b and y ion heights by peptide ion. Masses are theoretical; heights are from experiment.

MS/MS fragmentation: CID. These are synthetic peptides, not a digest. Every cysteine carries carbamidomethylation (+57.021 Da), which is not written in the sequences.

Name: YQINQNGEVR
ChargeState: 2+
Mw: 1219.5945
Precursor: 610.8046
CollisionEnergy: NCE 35
data:
  175.119: 2  # y1
  274.187: 15  # y2
  292.129: 74  # b2
  403.230: 4  # y3
  405.213: 16  # b3
  460.251: 16  # y4
  465.244: 5  # y8 2+
  519.256: 7  # b4
  529.273: 8  # y9 2+
  574.294: 22  # y5
  647.315: 8  # b5
  702.353: 17  # y6
  761.358: 3  # b6
  816.396: 77  # y7
  818.379: 2  # b7
  929.480: 100  # y8
  947.422: 4  # b8
  1046.490: 3  # b9

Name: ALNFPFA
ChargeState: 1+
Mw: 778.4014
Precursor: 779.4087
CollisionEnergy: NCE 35
data:
  237.123: 2  # y2
  299.171: 20  # b3
  334.176: 100  # y3
  446.240: 77  # b4
  481.245: 32  # y4
  543.293: 11  # b5
  595.287: 14  # y5
  690.361: 30  # b6
  708.372: 1  # y6

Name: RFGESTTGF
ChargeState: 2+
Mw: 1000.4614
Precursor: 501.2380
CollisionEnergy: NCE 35
data:
  166.086: 37  # y1
  223.108: 56  # y2
  304.177: 4  # b2
  324.155: 30  # y3
  361.198: 4  # b3
  390.188: 2  # b7 2+
  418.698: 16  # b8 2+
  425.203: 8  # y4
  490.241: 19  # b4
  512.235: 14  # y5
  577.273: 12  # b5
  641.278: 1  # y6
  678.321: 50  # b6
  698.299: 3  # y7
  779.368: 100  # b7
  836.390: 90  # b8

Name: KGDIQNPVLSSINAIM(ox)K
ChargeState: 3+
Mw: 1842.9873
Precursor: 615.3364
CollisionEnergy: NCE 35
data:
  271.650: 2  # b5 2+
  294.148: 9  # y2
  296.660: 2  # y5 2+
  301.151: 1  # b3
  328.672: 8  # b6 2+
  353.202: 6  # y6 2+
  377.198: 34  # b7 2+
  396.718: 8  # y7 2+
  407.232: 9  # y3
  414.235: 12  # b4
  426.732: 73  # b8 2+
  440.234: 24  # y8 2+
  478.269: 19  # y4
  483.274: 96  # b9 2+
  496.776: 43  # y9 2+
  526.790: 23  # b10 2+
  542.293: 9  # b5
  546.310: 3  # y10 2+
  570.306: 19  # b11 2+
  592.312: 100  # y5
  594.836: 11  # y11 2+
  626.848: 7  # b12 2+
  651.858: 6  # y12 2+
  656.336: 53  # b6
  683.870: 19  # b13 2+
  705.396: 56  # y6
  715.887: 2  # y13 2+
  719.388: 23  # b14 2+
  753.389: 4  # b7
  772.429: 2  # y14 2+
  775.930: 19  # b15 2+
  792.428: 39  # y7
  829.943: 4  # y15 2+
  849.448: 40  # b16 2+
  852.457: 56  # b8
  858.453: 4  # y16 2+
  879.460: 66  # y8
  965.541: 20  # b9
  992.544: 68  # y9
  1052.573: 5  # b10
  1139.605: 4  # b11

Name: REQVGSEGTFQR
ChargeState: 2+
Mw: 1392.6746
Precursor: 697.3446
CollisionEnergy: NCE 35
data:
  286.151: 16  # b2
  303.178: 3  # y2
  414.210: 14  # b3
  441.209: 2  # y8 2+
  450.246: 5  # y3
  472.725: 4  # b9 2+
  513.278: 14  # b4
  546.259: 3  # b10 2+
  551.294: 4  # y4
  554.773: 2  # y10 2+
  570.299: 12  # b5
  608.315: 94  # y5
  619.294: 2  # y11 2+
  657.331: 17  # b6
  737.358: 6  # y6
  786.374: 100  # b7
  824.390: 7  # y7
  843.396: 13  # b8
  881.411: 28  # y8
  944.443: 30  # b9
  980.480: 17  # y9
  1091.512: 33  # b10
  1108.538: 23  # y10
  1219.570: 41  # b11
  1237.581: 34  # y11

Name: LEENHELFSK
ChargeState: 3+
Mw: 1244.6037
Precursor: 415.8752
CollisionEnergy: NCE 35
data:
  234.145: 2  # y2
  243.134: 27  # b2
  312.174: 5  # y5 2+
  372.177: 2  # b3
  376.664: 7  # b6 2+
  381.213: 9  # y3
  437.725: 12  # y7 2+
  494.297: 17  # y4
  502.246: 84  # y8 2+
  550.256: 3  # b9 2+
  566.767: 100  # y9 2+
  623.340: 7  # y5
  752.321: 1  # b6

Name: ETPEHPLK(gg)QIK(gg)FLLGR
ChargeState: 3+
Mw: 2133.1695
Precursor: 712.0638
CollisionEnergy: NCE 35
data:
  231.098: 3  # b2
  232.140: 13  # y2
  345.224: 21  # y3
  346.156: 5  # b6 2+
  424.261: 8  # y6 2+
  458.309: 16  # y4
  480.803: 18  # y7 2+
  523.767: 8  # b8 2+
  544.832: 8  # y8 2+
  587.796: 8  # b9 2+
  594.252: 8  # b5
  605.377: 61  # y5
  644.338: 11  # b10 2+
  665.901: 16  # y9 2+
  691.305: 26  # b6
  722.443: 3  # y10 2+
  765.407: 5  # b11 2+
  770.970: 84  # y11 2+
  804.389: 5  # b7
  838.941: 16  # b12 2+
  847.515: 39  # y6
  895.483: 8  # b13 2+
  904.021: 5  # y13 2+
  952.547: 100  # y14 2+
  960.599: 18  # y7
  980.536: 5  # b15 2+
  1003.071: 5  # y15 2+
  1046.526: 3  # b8
  1088.657: 5  # y8

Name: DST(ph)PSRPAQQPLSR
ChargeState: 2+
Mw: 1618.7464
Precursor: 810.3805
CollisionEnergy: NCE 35
data:
  472.288: 4  # y4
  526.802: 9  # y9 2+
  570.318: 2  # y10 2+
  600.346: 2  # y5
  618.844: 100  # y11 2+
  709.351: 3  # y12 2+
  724.266: 23  # b6
  728.405: 1  # y6
  752.867: 70  # y13 2+
  892.356: 1  # b8
  896.495: 37  # y8
  1148.473: 2  # b10

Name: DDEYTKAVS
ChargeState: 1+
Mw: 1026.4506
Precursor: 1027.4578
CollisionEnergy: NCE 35
data:
  360.104: 3  # b3
  404.250: 2  # y4
  505.298: 4  # y5
  523.167: 4  # b4
  624.215: 14  # b5
  668.361: 2  # y6
  752.310: 8  # b6
  797.404: 8  # y7
  823.347: 35  # b7
  912.431: 6  # y8
  922.415: 100  # b8

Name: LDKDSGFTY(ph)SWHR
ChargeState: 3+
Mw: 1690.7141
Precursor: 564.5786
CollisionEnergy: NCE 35
data:
  175.119: 10  # y1
  229.118: 10  # b2
  236.624: 1  # b4 2+
  249.632: 1  # y3 2+
  280.140: 2  # b5 2+
  293.148: 13  # y4 2+
  308.650: 3  # b6 2+
  312.178: 23  # y2
  357.213: 8  # b3
  382.185: 5  # b7 2+
  414.663: 28  # y5 2+
  432.709: 15  # b8 2+
  465.187: 43  # y6 2+
  472.240: 62  # b4
  498.257: 36  # y3
  538.721: 35  # y7 2+
  554.223: 24  # b9 2+
  585.289: 44  # y4
  597.739: 5  # b10 2+
  610.748: 50  # y9 2+
  616.294: 10  # b6
  668.261: 82  # y10 2+
  690.779: 4  # b11 2+
  732.309: 100  # y11 2+
  759.308: 28  # b12 2+
  763.362: 18  # b7
  789.822: 61  # y12 2+
  828.319: 43  # y5
  864.410: 8  # b8
  929.367: 23  # y6
  1076.435: 1  # y7
  1107.439: 4  # b9
  1194.471: 2  # b10
  1220.488: 2  # y9